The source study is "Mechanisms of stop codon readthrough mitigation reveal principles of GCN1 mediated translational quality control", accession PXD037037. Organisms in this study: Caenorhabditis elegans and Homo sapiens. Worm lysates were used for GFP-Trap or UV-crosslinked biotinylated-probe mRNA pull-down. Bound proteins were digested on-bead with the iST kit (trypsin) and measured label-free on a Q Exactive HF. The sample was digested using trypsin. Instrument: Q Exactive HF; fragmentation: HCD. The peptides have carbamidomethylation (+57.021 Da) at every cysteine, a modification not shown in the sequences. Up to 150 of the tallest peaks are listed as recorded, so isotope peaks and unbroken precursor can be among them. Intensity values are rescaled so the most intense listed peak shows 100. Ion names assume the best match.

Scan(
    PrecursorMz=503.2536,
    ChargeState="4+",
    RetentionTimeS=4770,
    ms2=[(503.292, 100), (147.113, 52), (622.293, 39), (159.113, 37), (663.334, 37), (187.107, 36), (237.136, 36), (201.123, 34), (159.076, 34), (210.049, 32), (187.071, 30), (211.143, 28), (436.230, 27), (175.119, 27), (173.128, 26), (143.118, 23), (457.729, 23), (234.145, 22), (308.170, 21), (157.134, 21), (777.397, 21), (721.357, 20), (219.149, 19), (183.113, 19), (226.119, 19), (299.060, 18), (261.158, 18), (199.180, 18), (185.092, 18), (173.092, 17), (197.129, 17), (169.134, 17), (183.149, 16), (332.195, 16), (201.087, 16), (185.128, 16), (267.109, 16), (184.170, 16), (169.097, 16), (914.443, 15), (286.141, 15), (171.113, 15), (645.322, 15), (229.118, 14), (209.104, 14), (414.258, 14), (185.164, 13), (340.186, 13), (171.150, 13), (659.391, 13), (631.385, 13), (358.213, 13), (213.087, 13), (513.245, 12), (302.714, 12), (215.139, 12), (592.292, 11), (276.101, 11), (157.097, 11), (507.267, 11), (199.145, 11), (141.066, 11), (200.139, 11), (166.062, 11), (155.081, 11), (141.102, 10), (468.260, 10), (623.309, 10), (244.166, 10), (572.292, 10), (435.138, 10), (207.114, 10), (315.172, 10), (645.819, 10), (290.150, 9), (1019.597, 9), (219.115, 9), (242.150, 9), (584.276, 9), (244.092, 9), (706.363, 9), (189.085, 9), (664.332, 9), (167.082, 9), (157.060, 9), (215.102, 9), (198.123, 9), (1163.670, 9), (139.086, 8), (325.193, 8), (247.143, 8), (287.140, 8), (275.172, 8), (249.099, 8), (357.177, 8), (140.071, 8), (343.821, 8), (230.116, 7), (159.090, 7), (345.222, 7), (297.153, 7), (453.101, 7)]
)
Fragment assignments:
147.113: y1
237.136: b2
261.158: y2
286.141: int ADV
308.170: b3
315.172: y3-NH3
332.195: y3
436.230: b4
457.729: y8++
507.267: b5
513.245: y9-H2O++
622.293: b6
645.322: y11++
645.819: y11++ iso1
706.363: y6
721.357: b7
777.397: y7
914.443: y8
Leading candidate: VHAQADVFVEHATCIANK (99%)
Chemical formula: C87H136N26O27S; Monoisotopic mass: 2008.9789 Da; Mass error: +3.2 ppm; Matched intensity: 22%; Protein's organism: Caenorhabditis elegans; Order not shown by the fragments: V1-H2, F8-E10, T13-I15